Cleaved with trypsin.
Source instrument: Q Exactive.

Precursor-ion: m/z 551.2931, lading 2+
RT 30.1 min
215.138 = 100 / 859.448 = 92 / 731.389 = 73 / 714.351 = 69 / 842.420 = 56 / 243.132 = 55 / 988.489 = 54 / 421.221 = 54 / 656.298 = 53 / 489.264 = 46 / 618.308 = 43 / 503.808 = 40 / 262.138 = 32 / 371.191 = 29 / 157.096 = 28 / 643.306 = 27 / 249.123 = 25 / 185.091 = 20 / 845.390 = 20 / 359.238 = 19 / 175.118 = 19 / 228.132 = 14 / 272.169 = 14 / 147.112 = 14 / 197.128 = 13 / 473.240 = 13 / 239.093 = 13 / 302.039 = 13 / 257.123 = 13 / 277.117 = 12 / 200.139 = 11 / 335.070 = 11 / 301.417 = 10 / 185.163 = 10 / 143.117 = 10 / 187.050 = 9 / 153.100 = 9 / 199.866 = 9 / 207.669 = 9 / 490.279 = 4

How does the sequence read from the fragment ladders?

The precursor appears at m/z 551.2931 with charge 2+; its neutral mass is 1100.572 Da.

y ions read from the C-terminal end; the starting point is water plus a proton (19.018):
y1 147.112: +128.094 = K
y2 262.138: +115.026 = D
y4 489.264: +227.126 = tentatively A + R, or L/I + N, or Q + V, order unknown
y5 618.308: +129.044 = E
y6 731.389: +113.081 = L/I
y7 859.448: +128.059 = Q
y8 988.489: +129.041 = E
Intact peptide (MH+) less the final y ion: 113.09 = L/I

b-ion ladder, read starting at the N-terminus, from a single proton (1.007):
b2 243.132: +242.125 = tentatively E + L/I, or K + N, order unknown
b3 371.191: +128.059 = Q

These steps get as far as LEQLE(227.126 Da)DK, leaving the gaps open. Any L could be I.

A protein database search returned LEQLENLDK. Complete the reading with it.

Gap 227.126 -> NL (227.127)
Total: 1100.571 Da calculated, 1100.572 Da from the precursor.

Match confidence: confident
Annotated peaks: 147.112 = y1 | 200.139 = int(NL-CO) | 215.138 = a2 | 228.132 = int(NL) | 243.132 = b2 | 262.138 = y2 | 371.191 = b3 | 421.221 = y7-H2O^2 | 489.264 = y4 | 618.308 = y5 | 731.389 = y6 | 842.420 = y7-NH3 | 859.448 = y7 | 988.489 = y8